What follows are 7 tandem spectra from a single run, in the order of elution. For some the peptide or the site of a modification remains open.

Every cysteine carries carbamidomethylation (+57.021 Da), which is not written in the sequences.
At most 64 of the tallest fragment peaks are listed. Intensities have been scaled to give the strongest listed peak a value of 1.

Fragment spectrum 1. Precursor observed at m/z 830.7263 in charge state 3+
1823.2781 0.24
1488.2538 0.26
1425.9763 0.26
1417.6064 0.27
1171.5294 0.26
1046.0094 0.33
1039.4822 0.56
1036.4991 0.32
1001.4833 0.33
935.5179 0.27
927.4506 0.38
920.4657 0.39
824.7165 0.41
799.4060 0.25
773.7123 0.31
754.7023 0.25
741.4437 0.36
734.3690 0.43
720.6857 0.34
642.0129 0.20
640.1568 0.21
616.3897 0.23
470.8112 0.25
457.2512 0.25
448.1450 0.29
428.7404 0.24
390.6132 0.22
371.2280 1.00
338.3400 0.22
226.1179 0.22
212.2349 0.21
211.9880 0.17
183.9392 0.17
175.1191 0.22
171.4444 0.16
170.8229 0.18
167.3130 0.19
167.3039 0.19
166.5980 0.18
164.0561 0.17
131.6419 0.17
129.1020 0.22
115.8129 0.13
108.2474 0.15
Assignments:
175.1191  y1
457.2512  y4
741.4437  y6
371.2280  y6++
428.7404  y7++
734.3690  y12++
1001.4833  y16++
1036.4991  y17-NH3++
824.7165  precursor-H2O+++
Likeliest peptide: GN(deam)GTASYNKEFSVYDDKRPANR (0.80) or GNGTASYN(deam)KEFSVYDDKRPANR (0.05)

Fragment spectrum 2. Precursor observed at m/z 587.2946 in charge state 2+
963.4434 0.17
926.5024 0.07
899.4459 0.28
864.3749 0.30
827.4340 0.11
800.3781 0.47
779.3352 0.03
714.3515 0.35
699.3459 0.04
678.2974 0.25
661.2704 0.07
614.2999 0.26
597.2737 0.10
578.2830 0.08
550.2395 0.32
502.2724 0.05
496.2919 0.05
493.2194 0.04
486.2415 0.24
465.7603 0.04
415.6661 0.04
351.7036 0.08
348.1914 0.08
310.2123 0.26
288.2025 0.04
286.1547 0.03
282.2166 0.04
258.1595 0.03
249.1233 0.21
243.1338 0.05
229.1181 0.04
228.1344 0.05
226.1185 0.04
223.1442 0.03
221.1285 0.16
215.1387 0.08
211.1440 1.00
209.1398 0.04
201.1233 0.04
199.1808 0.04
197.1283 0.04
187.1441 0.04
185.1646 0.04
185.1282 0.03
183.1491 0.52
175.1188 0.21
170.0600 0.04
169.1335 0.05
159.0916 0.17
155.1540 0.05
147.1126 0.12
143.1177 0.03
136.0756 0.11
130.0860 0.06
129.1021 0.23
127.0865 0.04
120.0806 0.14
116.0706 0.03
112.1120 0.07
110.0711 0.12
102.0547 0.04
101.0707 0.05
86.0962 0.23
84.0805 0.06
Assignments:
175.1188  y1
493.2194  y4
550.2395  y5
678.2974  y6
864.3749  y7
963.4434  y8
211.1440  b2
310.2123  b3
496.2919  b4
486.2415  y5-CH4SO
614.2999  y6-CH4SO
661.2704  y6-NH3
800.3781  y7-CH4SO
899.4459  y8-CH4SO
112.1120  a1
183.1491  a2
282.2166  a3
258.1595  internal VW-CO
286.1547  internal VW
86.0962  imm L/I
101.0707  imm Q
159.0916  imm W
Likeliest peptide: (+26)-LAVWQGGNM(ox)R (0.85)
Matched intensity: 62%

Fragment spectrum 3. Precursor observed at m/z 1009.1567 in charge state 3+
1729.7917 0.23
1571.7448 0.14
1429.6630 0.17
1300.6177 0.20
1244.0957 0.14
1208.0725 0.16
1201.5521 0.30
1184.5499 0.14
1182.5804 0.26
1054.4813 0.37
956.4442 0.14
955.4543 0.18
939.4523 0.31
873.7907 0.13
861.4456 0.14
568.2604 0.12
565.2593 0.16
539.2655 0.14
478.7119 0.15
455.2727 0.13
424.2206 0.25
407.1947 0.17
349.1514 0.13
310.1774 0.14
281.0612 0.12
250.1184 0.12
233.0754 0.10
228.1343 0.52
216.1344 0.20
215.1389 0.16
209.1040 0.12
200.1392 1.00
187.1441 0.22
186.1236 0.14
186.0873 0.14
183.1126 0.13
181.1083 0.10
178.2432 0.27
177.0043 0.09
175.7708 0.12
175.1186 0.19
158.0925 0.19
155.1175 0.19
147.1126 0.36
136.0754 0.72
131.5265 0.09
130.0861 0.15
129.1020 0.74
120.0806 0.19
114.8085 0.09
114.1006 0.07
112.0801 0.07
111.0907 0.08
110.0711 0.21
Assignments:
147.1126  y1
310.1774  y2
424.2206  y3
939.4523  y8
1054.4813  y9
1201.5521  y10
1300.6177  y11
1429.6630  y12
1729.7917  y15
228.1343  b2
955.4543  b8
1182.5804  b10
1208.0725  b21++
129.1020  y1-H2O
130.0861  y1-NH3
407.1947  y3-NH3
200.1392  a2
186.1236  internal GK
216.1344  internal SK
120.0806  imm F
136.0754  imm Y
Likeliest peptide: NISDSKFYNIIDGKEVFDTNNSVNYK isolated at M+1 (0.99)
Matched intensity: 60%

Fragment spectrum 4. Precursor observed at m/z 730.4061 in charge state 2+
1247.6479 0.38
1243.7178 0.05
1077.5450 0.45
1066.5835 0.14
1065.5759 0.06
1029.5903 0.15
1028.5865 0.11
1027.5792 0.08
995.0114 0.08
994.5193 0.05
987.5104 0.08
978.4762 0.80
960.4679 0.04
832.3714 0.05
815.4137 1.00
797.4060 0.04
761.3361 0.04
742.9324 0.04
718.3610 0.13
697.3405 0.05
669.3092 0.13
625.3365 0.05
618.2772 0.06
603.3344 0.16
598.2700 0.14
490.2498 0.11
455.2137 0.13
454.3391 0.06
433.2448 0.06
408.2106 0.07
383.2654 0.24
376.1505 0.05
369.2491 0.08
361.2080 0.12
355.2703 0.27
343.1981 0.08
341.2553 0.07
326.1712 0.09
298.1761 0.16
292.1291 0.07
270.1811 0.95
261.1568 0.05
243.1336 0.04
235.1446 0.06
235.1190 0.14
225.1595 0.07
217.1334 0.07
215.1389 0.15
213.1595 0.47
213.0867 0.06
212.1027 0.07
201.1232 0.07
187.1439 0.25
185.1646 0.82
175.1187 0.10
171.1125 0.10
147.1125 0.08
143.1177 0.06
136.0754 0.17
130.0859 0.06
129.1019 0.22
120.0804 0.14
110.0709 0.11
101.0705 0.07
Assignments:
147.1125  y1
361.2080  y3
490.2498  y4
603.3344  y5
718.3610  y6
815.4137  y7
408.2106  y7++
978.4762  y8
1077.5450  y9
1247.6479  y11
213.1595  b2
270.1811  b3
383.2654  b4
129.1019  y1-H2O
130.0859  y1-NH3
201.1232  y2-NH3
343.1981  y3-H2O
797.4060  y7-H2O
960.4679  y8-H2O
185.1646  a2
355.2703  a4
143.1177  internal GL-CO
171.1125  internal GL
213.0867  internal PD
215.1389  internal LE-CO
243.1336  internal LE
326.1712  internal PDL
369.2491  internal VGLV
376.1505  internal YPD
433.2448  internal GLVY
455.2137  internal PDLE
598.2700  internal PDLEE(me)
669.3092  internal PDLEE(me)A
136.0754  imm Y
Likeliest peptide: LVGLVYPDLEE(me)AK (0.85)
Matched intensity: 75%

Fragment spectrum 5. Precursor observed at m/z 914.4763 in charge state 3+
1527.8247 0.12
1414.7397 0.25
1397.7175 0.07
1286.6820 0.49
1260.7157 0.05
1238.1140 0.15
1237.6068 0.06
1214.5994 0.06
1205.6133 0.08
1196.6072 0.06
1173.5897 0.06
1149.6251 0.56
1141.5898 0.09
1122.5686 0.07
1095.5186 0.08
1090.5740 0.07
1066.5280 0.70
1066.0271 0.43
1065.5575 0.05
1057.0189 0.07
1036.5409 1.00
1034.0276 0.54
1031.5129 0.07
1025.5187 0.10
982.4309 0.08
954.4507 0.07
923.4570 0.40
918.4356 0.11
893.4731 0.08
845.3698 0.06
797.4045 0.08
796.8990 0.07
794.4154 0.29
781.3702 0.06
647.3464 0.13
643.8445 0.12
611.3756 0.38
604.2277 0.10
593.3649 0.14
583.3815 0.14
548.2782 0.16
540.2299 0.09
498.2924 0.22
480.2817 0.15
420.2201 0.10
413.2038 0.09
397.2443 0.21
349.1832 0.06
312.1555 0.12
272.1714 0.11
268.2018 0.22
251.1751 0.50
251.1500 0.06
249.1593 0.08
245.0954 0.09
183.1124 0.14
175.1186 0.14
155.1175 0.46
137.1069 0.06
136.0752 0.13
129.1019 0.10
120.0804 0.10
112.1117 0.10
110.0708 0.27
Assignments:
175.1186  y1
349.1832  y3
420.2201  y4
548.2782  y5
647.3464  y6
794.4154  y7
923.4570  y8
1036.5409  y9
1149.6251  y10
1286.6820  y11
643.8445  y11++
1414.7397  y12
1527.8247  y13
1066.0271  y18++
1122.5686  y19++
1237.6068  y21++
268.2018  b2
397.2443  b3
498.2924  b4
611.3756  b5
1214.5994  b10
796.8990  b13++
1397.7175  y12-NH3
1034.0276  y18-CH4SO++
1057.0189  y18-H2O++
1090.5740  y19-CH4SO++
1205.6133  y21-CH4SO++
251.1751  b2-NH3
480.2817  b4-H2O
593.3649  b5-H2O
112.1117  a1
583.3815  a5
245.0954  internal PM(ox)
251.1500  internal HI
604.2277  internal PM(ox)TEE
110.0708  imm H
120.0804  imm F
797.4045  b13++ isotope
1066.5280  y18++ isotope
1238.1140  y21++ isotope
Likeliest peptide: (+26)-IKETLPM(ox)TEEIQHIIEFVQASSR (0.85)
Matched intensity: 79%

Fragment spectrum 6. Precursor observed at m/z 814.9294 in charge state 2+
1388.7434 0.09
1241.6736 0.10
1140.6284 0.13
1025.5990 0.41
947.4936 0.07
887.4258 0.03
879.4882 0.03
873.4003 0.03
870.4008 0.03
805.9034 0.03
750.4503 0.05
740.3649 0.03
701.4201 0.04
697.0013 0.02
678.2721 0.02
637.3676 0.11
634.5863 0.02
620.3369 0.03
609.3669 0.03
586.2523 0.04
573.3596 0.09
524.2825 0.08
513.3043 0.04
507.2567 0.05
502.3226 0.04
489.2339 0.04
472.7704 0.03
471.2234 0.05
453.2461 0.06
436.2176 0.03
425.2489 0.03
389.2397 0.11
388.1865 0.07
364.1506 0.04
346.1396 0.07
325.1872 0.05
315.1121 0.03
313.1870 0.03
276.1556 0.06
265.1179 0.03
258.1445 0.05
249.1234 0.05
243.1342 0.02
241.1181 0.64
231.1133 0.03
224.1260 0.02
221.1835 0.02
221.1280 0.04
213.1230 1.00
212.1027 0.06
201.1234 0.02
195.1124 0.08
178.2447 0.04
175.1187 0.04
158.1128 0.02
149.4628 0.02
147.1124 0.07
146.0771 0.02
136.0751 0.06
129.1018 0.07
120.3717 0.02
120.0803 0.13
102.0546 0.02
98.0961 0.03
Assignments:
147.1124  y1
276.1556  y2
389.2397  y3
502.3226  y4
573.3596  y5
701.4201  y6
1025.5990  y9
513.3043  y9++
1140.6284  y10
1241.6736  y11
1388.7434  y12
241.1181  b2
388.1865  b3
489.2339  b4
129.1018  y1-H2O
258.1445  y2-H2O
471.2234  b4-H2O
586.2523  b5-H2O
213.1230  a2
212.1027  internal PN
221.1280  internal FT-CO
231.1133  internal FT-H2O
243.1342  internal IE
249.1234  internal FT
313.1870  internal LQA
325.1872  internal PNL
346.1396  internal FTD-H2O
364.1506  internal FTD
453.2461  internal PNLQ
524.2825  internal PNLQA
637.3676  internal PNLQAI
102.0546  imm E
120.0803  imm F
Likeliest peptide: (+26)-DVFTDPNLQAIIEK (0.85)
Matched intensity: 80%

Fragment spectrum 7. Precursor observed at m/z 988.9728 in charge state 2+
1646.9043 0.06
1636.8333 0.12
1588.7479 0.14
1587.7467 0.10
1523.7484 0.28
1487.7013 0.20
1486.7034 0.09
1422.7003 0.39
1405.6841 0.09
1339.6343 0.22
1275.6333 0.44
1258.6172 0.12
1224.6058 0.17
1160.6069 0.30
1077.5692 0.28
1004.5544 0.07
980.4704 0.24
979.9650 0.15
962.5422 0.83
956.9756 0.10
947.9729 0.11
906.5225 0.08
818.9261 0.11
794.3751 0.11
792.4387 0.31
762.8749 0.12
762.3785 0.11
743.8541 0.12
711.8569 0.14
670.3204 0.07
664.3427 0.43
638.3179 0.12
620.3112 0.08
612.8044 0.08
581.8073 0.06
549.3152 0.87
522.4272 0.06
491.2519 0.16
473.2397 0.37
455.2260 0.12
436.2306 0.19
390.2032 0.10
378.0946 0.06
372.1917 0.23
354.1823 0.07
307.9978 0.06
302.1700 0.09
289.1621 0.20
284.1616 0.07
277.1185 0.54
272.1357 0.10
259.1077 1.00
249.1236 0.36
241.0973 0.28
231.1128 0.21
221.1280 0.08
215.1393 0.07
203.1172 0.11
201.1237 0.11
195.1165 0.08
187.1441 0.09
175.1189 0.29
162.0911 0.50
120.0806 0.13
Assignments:
175.1189  y1
289.1621  y2
436.2306  y3
549.3152  y4
664.3427  y5
792.4387  y6
962.5422  y8
1077.5692  y9
1224.6058  y10
612.8044  y10++
1339.6343  y11
670.3204  y11++
1486.7034  y12
743.8541  y12++
1587.7467  y13
794.3751  y13++
277.1185  b2
390.2032  b3
491.2519  b4
638.3179  b5
272.1357  y2-NH3
1160.6069  y10-CH4SO
1275.6333  y11-CH4SO
1422.7003  y12-CH4SO
711.8569  y12-CH4SO++
1523.7484  y13-CH4SO
762.3785  y13-CH4SO++
1636.8333  y14-CH4SO
259.1077  b2-H2O
372.1917  b3-H2O
473.2397  b4-H2O
620.3112  b5-H2O
162.0911  a1
249.1236  a2
956.9756  precursor-CH4SO++
979.9650  precursor-H2O++
980.4704  precursor-NH3++
187.1441  internal LT-CO
201.1237  internal SL
215.1393  internal LT
284.1616  internal SLT-H2O
302.1700  internal SLT
378.0946  internal DM(ox)D
120.0806  imm F
762.8749  y13-CH4SO++ isotope
1588.7479  y13 isotope
Likeliest peptide: (ac)-FSLTFDM(ox)DGLKDLFNR (0.85)
Matched intensity: 85%

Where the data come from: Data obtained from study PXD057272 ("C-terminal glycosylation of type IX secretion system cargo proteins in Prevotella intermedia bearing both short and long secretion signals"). Sampled organism(s): Prevotella intermedia ATCC 25611 = DSM 20706. Recorded for this sample: strain: ATCC 25611; medium: brain-heart infusion and tryptic soy broth with hemin, vitamin K and cysteine; time: 24 h growth. Proteins were proteolysed with trypsin. Measurements were performed with Orbitrap Fusion Lumos as the instrument.